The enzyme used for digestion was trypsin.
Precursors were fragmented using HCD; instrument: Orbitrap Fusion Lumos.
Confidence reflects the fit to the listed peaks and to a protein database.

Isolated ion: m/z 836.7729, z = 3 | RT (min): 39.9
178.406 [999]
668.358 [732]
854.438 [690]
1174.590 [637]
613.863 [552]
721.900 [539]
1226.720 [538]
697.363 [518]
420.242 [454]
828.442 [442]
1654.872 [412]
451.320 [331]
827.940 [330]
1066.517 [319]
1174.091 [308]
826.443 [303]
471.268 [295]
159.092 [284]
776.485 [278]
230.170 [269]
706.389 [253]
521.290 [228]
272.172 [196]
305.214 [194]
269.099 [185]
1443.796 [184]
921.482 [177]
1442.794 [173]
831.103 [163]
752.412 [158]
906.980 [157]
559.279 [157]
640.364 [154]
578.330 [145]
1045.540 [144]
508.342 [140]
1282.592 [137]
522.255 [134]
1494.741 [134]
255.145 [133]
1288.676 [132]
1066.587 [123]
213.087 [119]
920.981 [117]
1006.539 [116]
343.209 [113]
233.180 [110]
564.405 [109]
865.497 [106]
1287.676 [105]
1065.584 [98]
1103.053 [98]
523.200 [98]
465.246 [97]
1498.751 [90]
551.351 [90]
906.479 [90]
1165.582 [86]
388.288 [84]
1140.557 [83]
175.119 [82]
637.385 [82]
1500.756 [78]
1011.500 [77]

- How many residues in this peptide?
  The peptide is 16 residues long.

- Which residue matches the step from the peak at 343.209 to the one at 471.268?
  Between the peaks lies a gap of 128.059, matching glutamine (Q), for which the residue mass is 128.059.

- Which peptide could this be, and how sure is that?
  (tmtpro)-DTFWPDSEPK(tmtpro)PEQAPR (confident)

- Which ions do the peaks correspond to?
  159.092 -> imm(W), 175.119 -> y1, 213.087 -> int. PD, 255.145 -> y2-NH3, 272.172 -> y2, 305.214 -> cleaved tag, 343.209 -> y3, 420.242 -> b1, 471.268 -> y4, 521.290 -> b2, 613.863 -> y8 2+, 640.364 -> a3, 668.358 -> b3, 697.363 -> y6, 721.900 -> y10 2+, 826.443 -> a4, 827.940 -> y12 2+, 828.442 -> y12 2+ isotope, 831.103 -> parent-NH3 3+, 854.438 -> b4, 906.479 -> b10 2+, 906.980 -> b10 2+ isotope, 920.981 -> y13 2+, 921.482 -> y13 2+ isotope, 1066.517 -> b6, 1226.720 -> y8, 1282.592 -> b8, 1442.794 -> y10, 1443.796 -> y10 isotope, 1654.872 -> y12